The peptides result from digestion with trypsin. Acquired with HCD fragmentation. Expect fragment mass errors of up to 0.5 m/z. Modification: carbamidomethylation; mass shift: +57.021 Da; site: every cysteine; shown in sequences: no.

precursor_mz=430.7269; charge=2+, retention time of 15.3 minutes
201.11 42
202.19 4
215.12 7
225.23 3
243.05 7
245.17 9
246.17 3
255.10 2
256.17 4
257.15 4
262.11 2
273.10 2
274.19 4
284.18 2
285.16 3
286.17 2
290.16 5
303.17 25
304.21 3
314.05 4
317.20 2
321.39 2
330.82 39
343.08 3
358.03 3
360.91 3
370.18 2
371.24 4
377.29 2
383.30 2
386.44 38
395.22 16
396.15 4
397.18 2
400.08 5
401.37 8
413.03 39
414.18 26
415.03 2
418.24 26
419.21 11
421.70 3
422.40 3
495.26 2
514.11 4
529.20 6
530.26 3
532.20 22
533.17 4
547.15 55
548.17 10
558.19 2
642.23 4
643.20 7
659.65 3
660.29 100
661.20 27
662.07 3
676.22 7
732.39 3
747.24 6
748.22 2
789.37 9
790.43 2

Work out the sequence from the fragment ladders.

The uncharged mass of the precursor at m/z 430.7269 (2+) is 859.439 Da.

y series, reading in from the C-terminus, initial value water plus a proton (19.018):
y2 303.17: +284.15 = a gap that could be F + H, or H + M(+15.99), or K/Q + R
y3 418.24: +115.07 = D
y4 547.15: +128.91 = E
y5 660.29: +113.14 = L/I
y6 789.37: +129.08 = E
Whole peptide (MH+) minus the last y ion: 71.08 = A

b series, read from the N-terminus, beginning at a proton (1.007):
b2 201.11: +200.10 = a gap that could be A + E, or L/I + S, or T + V
b3 314.05: +112.94 = L/I
b5 558.19: +244.14 = a gap that could be D + E, or F + P, or L/I + M, or M(+15.99) + P
Remainder from the last b ion to MH+ minus water: 284.25 = a gap that could be F + H, or H + M(+15.99), or K/Q + R

These singly charged ions give only part of the sequence: AELED[gap 284.15]. Read L as L or I.

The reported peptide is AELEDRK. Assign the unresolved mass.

284.15: RK, 284.196 by calculation
The whole peptide comes to 859.440 Da, against 859.439 measured.

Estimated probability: 99%
Peaks accounted for: b2 at 201.11; y2-H2O at 285.16; y2 at 303.17; b3 at 314.05; y5^2+ at 330.82; y6^2+ at 395.22; y3 at 418.24; y4-H2O at 529.20; y4 at 547.15; y4 13C at 548.17; b5 at 558.19; y5 at 660.29; y5 13C at 661.20; y6 at 789.37; y6 13C at 790.43